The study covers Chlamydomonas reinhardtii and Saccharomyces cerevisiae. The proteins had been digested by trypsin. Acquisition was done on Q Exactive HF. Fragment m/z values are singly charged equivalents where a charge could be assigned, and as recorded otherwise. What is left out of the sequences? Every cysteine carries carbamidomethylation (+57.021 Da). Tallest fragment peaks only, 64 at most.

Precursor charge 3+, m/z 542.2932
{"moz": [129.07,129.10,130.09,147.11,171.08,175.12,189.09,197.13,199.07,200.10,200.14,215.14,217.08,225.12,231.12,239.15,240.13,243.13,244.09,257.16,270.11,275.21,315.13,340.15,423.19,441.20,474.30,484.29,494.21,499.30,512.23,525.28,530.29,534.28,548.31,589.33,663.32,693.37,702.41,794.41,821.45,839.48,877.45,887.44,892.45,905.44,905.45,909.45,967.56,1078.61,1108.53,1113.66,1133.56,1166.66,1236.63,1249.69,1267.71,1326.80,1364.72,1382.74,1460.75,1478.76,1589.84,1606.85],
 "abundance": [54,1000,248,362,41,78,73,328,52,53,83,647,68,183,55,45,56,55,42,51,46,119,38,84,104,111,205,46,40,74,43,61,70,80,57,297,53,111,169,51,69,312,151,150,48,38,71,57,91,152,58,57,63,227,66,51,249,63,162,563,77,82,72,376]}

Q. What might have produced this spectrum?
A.
* ELDTAQKHIDAGAKK - secure

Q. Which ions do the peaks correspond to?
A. 129.10: y1-H2O, 215.14: a2, 1382.74: y13, 147.11: y1, 839.48: y8, 589.33: y6, 1267.71: y12, 130.09: y1-NH3, 1166.66: y11, 474.30: y5, 225.12: b2-H2O, 702.41: y7, 1364.72: y13-H2O, 1078.61: y10-NH3, 275.21: y2, 441.20: b4-H2O, 967.56: y9, 340.15: b3-H2O, 200.14: int. AK, 1478.76: b14, 1460.75: b14-H2O, 189.09: int. DT-CO, 905.45: b8-H2O, 217.08: int. DT, 1133.56: b10-H2O, 243.13: b2, 129.07: int. AG, 200.10: int. AQ, 199.07: int. DT-H2O, 257.16: int. QK, 1249.69: y12-H2O, 484.29: y9++, 512.23: b5-H2O, 244.09: int. DAG, 315.13: int. DAGA

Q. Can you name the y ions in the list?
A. y1, y2, y5, y6, y7, y8, y9, y11, y12 and y13.

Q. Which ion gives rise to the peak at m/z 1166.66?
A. Identity of m/z 1166.66: y11 - the last 11 residues (AQKHIDAGAKK), charge 1+.

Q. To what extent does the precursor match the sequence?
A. Referenced to the computed m/z of 542.2933, the error is -0.2 ppm.